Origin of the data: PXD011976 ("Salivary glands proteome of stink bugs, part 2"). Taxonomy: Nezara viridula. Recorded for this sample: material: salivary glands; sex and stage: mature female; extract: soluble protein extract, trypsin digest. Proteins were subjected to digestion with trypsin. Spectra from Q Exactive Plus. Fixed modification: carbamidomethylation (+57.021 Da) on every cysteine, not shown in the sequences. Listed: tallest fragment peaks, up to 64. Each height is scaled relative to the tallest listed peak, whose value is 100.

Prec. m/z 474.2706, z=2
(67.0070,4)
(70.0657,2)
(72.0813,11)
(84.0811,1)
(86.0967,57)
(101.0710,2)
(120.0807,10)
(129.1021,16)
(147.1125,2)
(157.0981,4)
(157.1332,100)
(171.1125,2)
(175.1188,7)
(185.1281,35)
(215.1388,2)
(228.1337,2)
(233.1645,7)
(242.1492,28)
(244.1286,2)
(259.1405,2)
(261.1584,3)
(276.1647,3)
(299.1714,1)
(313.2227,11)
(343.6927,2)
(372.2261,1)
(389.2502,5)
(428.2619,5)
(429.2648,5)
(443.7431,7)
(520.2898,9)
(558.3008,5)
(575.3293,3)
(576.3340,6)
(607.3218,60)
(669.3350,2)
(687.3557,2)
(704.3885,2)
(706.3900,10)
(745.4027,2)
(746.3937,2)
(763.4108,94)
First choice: ALGVSMLTR
Match probability: 0.99
Modifications: none
Elemental formula: C40H74N12O12S
Monoisotopic mass: 946.5270 Da
Mass error: -0.4 ppm
Explained intensity: 84%
Cleavages seen: 7 of 8
Protein match: Fatty acid-binding protein, muscle (NEZAVI_LOCUS14214, A0A9P0MWI2)
Position in protein: 25-33
Organism: Nezara viridula
Measured neutral mass: 946.527 Da
Residues the ladder does not order: A1-L2
Matched peaks: 157.13 = a2, 763.41 = y7, 607.32 = y5, 86.10 = L/I immonium, 185.13 = b2, 242.15 = b3, 129.10 = internal GV-CO, 72.08 = V immonium, 706.39 = y6, 520.29 = y4, 175.12 = y1, 389.25 = y3, 157.10 = internal GV, 276.16 = y2, 745.40 = y7-H2O, 244.13 = internal GVS, 215.14 = internal LT, 171.11 = internal LG, 259.14 = y2-NH3, 372.23 = y3-NH3